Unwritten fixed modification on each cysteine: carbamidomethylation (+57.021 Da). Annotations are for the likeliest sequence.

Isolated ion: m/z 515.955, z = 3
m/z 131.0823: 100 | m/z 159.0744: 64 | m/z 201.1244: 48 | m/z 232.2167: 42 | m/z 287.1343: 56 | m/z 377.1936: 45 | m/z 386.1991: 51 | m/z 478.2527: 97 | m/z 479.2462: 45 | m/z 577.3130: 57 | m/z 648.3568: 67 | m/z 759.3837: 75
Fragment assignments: {"478.2527": "y4", "577.3130": "y5 +V", "648.3568": "y6 +A", "159.0744": "b2 +SA", "759.3837": "y7-NH3", "131.0823": "a2", "201.1244": "IS internal", "287.1343": "SAQ internal"}
Proposed peptide: SAISAQVLQAVTTEK
Confidence in the match: good, 90%
Backbone bonds with an ion: 4 of 14
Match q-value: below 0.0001
Protein match: Arginine--tRNA ligase (argS, Q04I94)
Protein positions: 86-100
Protein's organism: Streptococcus pneumoniae
Order taken from the database: S1-A2, I3-Q9, T12-K15

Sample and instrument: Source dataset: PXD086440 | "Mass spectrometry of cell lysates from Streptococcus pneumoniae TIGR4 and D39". Species listed for the study: Streptococcus pneumoniae TIGR4 and Streptococcus pneumoniae D39. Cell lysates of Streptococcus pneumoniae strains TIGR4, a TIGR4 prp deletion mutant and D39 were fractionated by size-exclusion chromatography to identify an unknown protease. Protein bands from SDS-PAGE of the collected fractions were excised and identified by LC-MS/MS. Sample conditions: strain: TIGR4; genotype: wild type; material: cell lysate; extract: size-exclusion fractions 4-5, >10 kDa, SDS-PAGE band. Proteins were subjected to digestion with trypsin. Measured on Q Exactive HF.